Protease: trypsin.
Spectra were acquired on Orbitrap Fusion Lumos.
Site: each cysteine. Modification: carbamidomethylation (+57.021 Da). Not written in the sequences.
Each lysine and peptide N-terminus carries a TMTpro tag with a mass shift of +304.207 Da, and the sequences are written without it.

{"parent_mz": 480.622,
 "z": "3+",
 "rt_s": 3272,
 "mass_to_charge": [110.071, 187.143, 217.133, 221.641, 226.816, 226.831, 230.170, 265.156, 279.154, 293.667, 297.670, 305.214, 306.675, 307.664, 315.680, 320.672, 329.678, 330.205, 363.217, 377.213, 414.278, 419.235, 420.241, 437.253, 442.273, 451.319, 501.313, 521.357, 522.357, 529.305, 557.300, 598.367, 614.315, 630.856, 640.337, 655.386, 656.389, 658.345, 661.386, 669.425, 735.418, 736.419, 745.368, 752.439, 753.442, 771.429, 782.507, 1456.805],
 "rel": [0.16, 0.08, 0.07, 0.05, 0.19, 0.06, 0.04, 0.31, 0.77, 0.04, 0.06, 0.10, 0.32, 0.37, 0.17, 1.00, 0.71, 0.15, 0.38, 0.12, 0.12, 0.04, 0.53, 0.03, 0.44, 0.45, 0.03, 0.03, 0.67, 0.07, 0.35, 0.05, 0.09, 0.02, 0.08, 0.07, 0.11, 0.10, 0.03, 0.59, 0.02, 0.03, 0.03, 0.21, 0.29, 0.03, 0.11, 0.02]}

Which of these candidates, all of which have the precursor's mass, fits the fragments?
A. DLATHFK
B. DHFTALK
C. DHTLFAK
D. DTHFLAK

Candidate C.

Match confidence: 0.99
Peaks accounted for:
* 110.071 = H immonium
* 279.154 = b2^2
* 305.214 = whole tag
* 320.672 = b3-18^2
* 329.678 = b3^2
* 377.213 = b4-18^2
* 420.241 = b1
* 451.319 = y1
* 522.357 = y2
* 529.305 = a2
* 557.300 = b2
* 640.337 = b3-18
* 658.345 = b3
* 669.425 = y3
* 771.429 = b4
* 782.507 = y4